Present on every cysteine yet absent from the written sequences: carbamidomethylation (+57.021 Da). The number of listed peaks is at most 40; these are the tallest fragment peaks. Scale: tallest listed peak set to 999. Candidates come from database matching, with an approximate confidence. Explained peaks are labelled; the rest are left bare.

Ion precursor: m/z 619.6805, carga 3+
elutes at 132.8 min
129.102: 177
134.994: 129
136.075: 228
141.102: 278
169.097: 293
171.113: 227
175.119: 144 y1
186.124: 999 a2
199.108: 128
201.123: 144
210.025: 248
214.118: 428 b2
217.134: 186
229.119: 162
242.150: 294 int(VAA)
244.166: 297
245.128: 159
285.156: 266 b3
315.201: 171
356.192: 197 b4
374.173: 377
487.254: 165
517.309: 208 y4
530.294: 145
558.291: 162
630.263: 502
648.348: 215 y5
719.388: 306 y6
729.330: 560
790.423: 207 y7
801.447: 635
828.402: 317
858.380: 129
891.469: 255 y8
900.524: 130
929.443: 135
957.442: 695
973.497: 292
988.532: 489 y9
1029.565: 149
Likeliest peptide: NVAAVLLSTPTAAMTLQR
Est. probability: 99%
PTMs: none | Theoretical neutral mass: 1856.0190 Da | Explained intensity: 36% | Bond coverage: 10 of 17 | From protein: Uncharacterized protein (LtaPh_0200400, A0A640K8F8) | Organism: Leishmania tarentolae | Order not shown by the fragments: N1-V2, V5-T9, T15-Q17
Likely also present: GRDWDVVEVPFELAPK [z=3] - 244.166 y2, 315.201 y3, 630.263 b5, 729.330 b6, 801.447 y7, 828.402 b7, 900.524 y8, 957.442 b8, 1029.565 y9

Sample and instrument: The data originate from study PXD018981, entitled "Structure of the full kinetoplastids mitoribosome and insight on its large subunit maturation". Species listed for the study: Leishmania tarentolae and Trypanosoma cruzi cruzi. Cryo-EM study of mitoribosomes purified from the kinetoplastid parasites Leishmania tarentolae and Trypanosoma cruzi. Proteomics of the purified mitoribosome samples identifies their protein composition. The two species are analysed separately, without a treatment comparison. Digestion enzyme: trypsin. Instrument: Q Exactive.